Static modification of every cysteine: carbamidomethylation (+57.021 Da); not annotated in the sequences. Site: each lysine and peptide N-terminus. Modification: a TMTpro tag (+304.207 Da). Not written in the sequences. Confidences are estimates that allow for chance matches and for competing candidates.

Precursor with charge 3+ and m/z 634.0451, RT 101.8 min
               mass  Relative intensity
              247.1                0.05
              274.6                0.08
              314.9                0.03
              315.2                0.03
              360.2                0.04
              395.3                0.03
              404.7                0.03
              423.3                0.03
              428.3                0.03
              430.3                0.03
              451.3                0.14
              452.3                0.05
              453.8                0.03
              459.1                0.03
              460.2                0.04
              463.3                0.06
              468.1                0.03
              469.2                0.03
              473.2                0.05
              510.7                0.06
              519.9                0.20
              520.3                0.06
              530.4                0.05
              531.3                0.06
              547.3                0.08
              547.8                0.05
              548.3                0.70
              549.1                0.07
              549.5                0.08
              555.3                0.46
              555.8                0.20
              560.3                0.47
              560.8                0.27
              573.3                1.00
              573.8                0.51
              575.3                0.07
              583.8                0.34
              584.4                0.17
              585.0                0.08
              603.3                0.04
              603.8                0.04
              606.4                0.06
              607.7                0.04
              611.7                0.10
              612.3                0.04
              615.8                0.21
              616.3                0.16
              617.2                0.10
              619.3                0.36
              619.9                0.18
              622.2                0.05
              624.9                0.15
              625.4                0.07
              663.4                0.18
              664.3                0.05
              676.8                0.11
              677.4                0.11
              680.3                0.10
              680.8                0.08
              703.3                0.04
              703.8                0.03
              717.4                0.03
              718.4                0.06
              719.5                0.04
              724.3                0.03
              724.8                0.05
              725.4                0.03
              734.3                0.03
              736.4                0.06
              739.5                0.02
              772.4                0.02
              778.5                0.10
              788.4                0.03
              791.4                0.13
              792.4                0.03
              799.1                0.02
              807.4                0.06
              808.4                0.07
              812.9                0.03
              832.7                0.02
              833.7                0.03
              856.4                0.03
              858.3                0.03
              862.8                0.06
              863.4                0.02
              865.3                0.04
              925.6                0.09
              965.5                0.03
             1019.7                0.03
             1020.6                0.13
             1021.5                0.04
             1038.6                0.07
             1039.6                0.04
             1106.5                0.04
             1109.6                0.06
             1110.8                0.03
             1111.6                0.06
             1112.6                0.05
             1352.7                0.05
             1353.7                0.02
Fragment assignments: 451.3 (y1 +K) | 548.3 (y2 +P) | 663.4 (y3 +D) | 734.3 (y4 +A) | 791.4 (y5 +G) | 611.7 (y9++) | 778.5 (b5) | 925.6 (b6 +F) | 463.3 (b6++) | 1038.6 (b7 +L) | 519.9 (b7++) | 1109.6 (b8 +A) | 555.3 (b8++) | 583.8 (b9++ +G) | 619.3 (b10++ +A) | 1352.7 (b11 +D) | 676.8 (b11++) | 725.4 (b12++ +P) | 530.4 (y2-H2O) | 717.4 (y4-NH3) | 1020.6 (b7-H2O) | 452.3 (y1 iso1) | 664.3 (y3 iso1) | 792.4 (y5 iso1) | 1021.5 (b7-H2O iso1) | 1039.6 (b7 iso1) | 1110.8 (b8 iso1) | 1353.7 (b11 iso1)
Call: GLFGVFLAGADPK
Estimated probability: 99%
PTMs: only the fixed ones | Formula: C78[13C]14H144N16[15N]4O22 | Monoisotopic mass: 1899.1115 Da | Precursor mass error: +1.0 ppm | Cleavages seen: 9 of 12

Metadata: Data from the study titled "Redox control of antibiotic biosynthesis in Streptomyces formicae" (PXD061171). In terms of species, the sample is from Streptomyces formicae. Experimental condition: material: whole-cell biomass; medium: SFM agar; time: 5 days growth. The digestion used trypsin. Spectra were acquired by CID fragmentation; the instrument was Orbitrap Eclipse. Expect fragment mass errors of up to 0.5 m/z.